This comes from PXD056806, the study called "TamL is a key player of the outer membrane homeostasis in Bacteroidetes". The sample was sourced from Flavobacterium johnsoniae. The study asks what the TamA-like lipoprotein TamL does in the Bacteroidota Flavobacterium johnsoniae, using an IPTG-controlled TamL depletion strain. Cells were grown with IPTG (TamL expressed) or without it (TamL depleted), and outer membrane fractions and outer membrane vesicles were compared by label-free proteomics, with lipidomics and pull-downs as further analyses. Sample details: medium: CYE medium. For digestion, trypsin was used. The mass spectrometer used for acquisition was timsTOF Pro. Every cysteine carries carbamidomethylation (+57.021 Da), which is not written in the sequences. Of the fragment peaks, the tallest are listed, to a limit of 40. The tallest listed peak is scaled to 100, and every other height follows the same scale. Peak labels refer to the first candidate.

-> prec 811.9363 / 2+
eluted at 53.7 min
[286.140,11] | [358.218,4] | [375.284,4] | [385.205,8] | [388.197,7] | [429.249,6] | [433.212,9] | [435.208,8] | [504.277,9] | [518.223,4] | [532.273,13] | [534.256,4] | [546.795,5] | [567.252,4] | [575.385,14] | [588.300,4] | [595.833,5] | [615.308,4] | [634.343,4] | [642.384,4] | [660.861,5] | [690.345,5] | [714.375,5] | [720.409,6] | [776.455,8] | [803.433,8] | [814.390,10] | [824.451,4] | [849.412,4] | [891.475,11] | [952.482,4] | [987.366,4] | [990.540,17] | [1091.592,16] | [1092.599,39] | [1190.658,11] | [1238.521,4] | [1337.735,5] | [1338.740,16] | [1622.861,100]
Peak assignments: 1622.861 = precursor, 990.540 = y9, 1091.592 = y10, 532.273 = b5, 286.140 = b3, 891.475 = y8, 1190.658 = y11, 504.277 = a5, 433.212 = b4, 803.433 = precursor-17^2+, 776.455 = y7, 595.833 = y11^2+, 1337.735 = y12, 660.861 = y12-17^2+, 714.375 = b7-18, 615.308 = b6-18
Leading candidate: GEVFVTVDSDSIVKK (confidence 0.90)
Modifications: none
Formula: C72H119N17O25
Mass error: +1.1 ppm
Matched intensity: 58%
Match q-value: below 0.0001
Protein: Candidate beta-glycosyltransferase Glycosyltransferase family 2 (Fjoh_4840, A5FAD6)
Position in protein: 208-222
Taxon: Flavobacterium johnsoniae
Measured neutral mass: 1621.858 Da
Residues whose order the peaks leave open: G1-V3, S9-K15